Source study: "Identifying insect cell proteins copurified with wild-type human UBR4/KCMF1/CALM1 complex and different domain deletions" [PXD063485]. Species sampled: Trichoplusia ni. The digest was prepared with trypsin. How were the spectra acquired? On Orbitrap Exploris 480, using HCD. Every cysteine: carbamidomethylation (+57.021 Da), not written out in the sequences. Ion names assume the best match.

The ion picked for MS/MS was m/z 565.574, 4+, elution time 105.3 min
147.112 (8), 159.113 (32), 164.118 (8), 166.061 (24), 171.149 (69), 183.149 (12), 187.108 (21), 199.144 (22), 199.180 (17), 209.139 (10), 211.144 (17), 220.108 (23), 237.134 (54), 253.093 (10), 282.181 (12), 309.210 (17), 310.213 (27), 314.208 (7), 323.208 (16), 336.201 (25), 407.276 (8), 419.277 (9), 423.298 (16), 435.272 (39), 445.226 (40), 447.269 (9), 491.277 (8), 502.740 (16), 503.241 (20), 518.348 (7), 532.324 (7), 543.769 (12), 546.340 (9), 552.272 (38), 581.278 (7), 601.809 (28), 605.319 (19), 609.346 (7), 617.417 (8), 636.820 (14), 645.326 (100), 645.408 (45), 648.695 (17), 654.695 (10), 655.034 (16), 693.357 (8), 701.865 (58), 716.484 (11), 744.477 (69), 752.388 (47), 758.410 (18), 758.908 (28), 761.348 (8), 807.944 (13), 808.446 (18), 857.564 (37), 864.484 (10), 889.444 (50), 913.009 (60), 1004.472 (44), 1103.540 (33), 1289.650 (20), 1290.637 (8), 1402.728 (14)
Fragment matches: y1+ +K at 147.112, y4+ +RMG at 491.277, y5+ +N at 605.319, y6+ +F at 752.388, y7+ +H at 889.444, y7++ at 445.226, y8+ +D at 1004.472, y8++ at 502.740, y9+ +V at 1103.540, y9++ at 552.272, y10++ +V at 601.809, y11+ +S at 1289.650, y11++ at 645.326, y12+ +L at 1402.728, y12++ at 701.865, y13++ +L at 758.410, y14++ +V at 807.944, y15++ +L at 864.484, y16++ +P at 913.009, y17+++ +H at 654.695, b2+ +VV at 199.144, b4+ +VH at 435.272, b5+ +P at 532.324, b6+ +L at 645.408, b6++ at 323.208, b7+ +V at 744.477, b8+ +L at 857.564, y2-NH3+ at 187.108, y12-NH3++ at 693.357, a2+ at 171.149, a4+ at 407.276, a6+ at 617.417, a7+ at 716.484, int PL-CO at 183.149, int VH-CO at 209.139, int PL at 211.144, int VH at 237.134, int DH at 253.093, int PLV at 310.213, int LLS at 314.208, int VVH at 336.201, int PLVL at 423.298, int VHPL at 447.269, y17+++ iso1 at 655.034, y13++ iso1 at 758.908, y14++ iso1 at 808.446
Rank 1: VVVHPLVLLSVVDHFNRMGK
Posterior probability: 0.99
Calculated monoisotopic mass: 2258.2722 Da | Share of listed intensity explained: 83% | Protein match: 26S proteasome non-ATPase regulatory subunit 7 (LOC113501489, A0A7E5WCL4) | Protein positions: 11-30 | Protein's organism: Trichoplusia ni | Residues the ladder does not order: R17-G19